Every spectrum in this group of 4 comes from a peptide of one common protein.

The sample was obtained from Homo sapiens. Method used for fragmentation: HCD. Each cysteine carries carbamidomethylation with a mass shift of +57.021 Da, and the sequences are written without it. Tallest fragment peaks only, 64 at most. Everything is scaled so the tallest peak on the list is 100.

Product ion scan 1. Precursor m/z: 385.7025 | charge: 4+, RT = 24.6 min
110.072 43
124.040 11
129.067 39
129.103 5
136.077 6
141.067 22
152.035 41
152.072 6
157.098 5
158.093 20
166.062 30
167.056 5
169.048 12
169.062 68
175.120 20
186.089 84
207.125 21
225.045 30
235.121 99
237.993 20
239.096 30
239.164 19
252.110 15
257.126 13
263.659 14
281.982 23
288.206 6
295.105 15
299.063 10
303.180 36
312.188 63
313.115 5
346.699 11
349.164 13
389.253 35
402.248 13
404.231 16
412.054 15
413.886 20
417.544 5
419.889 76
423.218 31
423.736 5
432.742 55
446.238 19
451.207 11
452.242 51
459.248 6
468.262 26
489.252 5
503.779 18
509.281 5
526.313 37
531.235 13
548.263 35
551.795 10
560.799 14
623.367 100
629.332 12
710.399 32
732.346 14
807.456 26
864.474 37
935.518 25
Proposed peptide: GQPHNAAGPSPHTLR
Estimated confidence: 0.99
Alternatives: none in contention
Identified fragments: 110.07 imm H; 129.07 int(AG); 158.09 a2+; 169.06 b2-NH3+; 175.12 y1+; 186.09 b2+; 207.13 int(PH-CO); 235.12 int(PH); 252.11 int(HN); 257.13 int(NAA); 263.66 y4++; 288.21 y2+; 303.18 y5-H2O++; 312.19 y5++; 346.70 y6-H2O++; 349.16 int(PHN); 389.25 y3+; 404.23 y7++; 419.89 y12+++; 423.74 y8-H2O++; 432.74 y8++; 452.24 y13+++; 468.26 y9++; 503.78 y10++; 526.31 y4+; 548.26 int(PHNAAG); 551.80 y11-H2O++; 560.80 y11++; 623.37 y5+; 629.33 y12++; 710.40 y6+; 807.46 y7+; 864.47 y8+; 935.52 y9+

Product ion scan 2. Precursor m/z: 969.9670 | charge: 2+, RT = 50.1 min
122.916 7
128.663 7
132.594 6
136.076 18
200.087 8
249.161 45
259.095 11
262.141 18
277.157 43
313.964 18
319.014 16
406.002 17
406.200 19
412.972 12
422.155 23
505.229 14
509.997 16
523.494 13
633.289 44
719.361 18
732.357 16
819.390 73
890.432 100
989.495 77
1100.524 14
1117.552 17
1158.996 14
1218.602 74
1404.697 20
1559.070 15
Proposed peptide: LYEEWTQVASVQDQDK
Estimated confidence: 0.99
Alternatives: none in contention
Identified fragments: 136.08 imm Y; 249.16 a2+; 259.10 int(EE); 262.14 y2+; 277.16 b2+; 406.20 b3+; 422.16 int(YEE); 505.23 y4+; 633.29 y5+; 732.36 y6+; 819.39 y7+; 890.43 y8+; 989.50 y9+; 1100.52 y10-NH3+; 1117.55 y10+; 1218.60 y11+; 1404.70 y12+

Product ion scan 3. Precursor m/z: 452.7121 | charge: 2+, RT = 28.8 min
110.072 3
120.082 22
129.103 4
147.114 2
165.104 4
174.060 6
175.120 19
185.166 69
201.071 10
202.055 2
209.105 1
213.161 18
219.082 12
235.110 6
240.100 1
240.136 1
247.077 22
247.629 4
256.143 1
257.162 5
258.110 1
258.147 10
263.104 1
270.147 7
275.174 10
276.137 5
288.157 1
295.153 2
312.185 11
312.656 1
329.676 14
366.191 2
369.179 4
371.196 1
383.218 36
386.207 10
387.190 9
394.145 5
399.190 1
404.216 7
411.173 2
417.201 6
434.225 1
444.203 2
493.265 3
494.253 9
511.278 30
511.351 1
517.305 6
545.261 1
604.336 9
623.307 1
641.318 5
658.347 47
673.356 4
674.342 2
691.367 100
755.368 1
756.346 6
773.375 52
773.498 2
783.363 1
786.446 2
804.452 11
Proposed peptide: MDFQAHR
Estimated confidence: 0.99
Alternatives: none in contention
Identified fragments: 110.07 imm H; 120.08 imm F; 175.12 y1+; 209.11 int(AH); 219.08 a2+; 235.11 int(DF-CO); 247.08 b2+; 247.63 y4-NH3++; 256.14 y4++; 263.10 int(DF); 276.14 int(FQ); 295.15 y2-NH3+; 329.68 y5++; 366.19 y3-NH3+; 383.22 y3+; 387.19 y6++; 394.15 b3+; 444.20 precursor-NH3++; 493.27 y4-H2O+; 494.25 y4-NH3+; 511.28 y4+; 641.32 y5-NH3+; 658.35 y5+; 755.37 y6-H2O+; 756.35 y6-NH3+; 773.38 y6+

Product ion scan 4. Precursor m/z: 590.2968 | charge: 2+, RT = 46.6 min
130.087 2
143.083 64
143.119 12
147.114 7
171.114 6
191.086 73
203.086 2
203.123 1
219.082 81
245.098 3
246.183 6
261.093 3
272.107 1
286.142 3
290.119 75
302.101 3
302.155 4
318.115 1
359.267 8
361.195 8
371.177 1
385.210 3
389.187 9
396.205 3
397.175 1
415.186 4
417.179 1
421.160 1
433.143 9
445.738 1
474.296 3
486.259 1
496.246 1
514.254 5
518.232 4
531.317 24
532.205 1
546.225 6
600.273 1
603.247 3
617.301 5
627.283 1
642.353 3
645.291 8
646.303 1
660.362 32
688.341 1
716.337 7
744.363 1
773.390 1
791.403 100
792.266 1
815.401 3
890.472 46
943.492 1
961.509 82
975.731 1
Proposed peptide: SMAVMEGDLVK
Estimated confidence: 0.99
Alternatives: none in contention
Identified fragments: 130.09 y1-NH3+; 143.12 int(AV-CO); 147.11 y1+; 171.11 int(AV); 191.09 a2+; 203.09 int(MA); 219.08 b2+; 246.18 y2+; 261.09 int(ME); 272.11 b3-H2O+; 286.14 int(GDL); 290.12 b3+; 302.10 int(EGD); 302.16 int(MAV); 318.12 int(MEG); 359.27 y3+; 361.20 a4+; 371.18 b4-H2O+; 385.21 int(GDLV); 389.19 b4+; 396.21 y7++; 415.19 int(EGDL); 433.14 int(MEGD); 445.74 y8++; 474.30 y4+; 531.32 y5+; 642.35 y6-H2O+; 660.36 y6+; 773.39 y7-H2O+; 791.40 y7+; 890.47 y8+; 943.49 y9-H2O+; 961.51 y9+

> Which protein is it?
Rho GTPase-activating protein 17 (ARHGAP17, Q68EM7).

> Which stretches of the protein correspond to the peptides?
LYEEWTQVASVQDQDK (340-355), SMAVMEGDLVK (484-494), MDFQAHR (503-509), GQPHNAAGPSPHTLR (616-630).

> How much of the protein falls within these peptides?
Of 881 residues, they cover 49 (6%).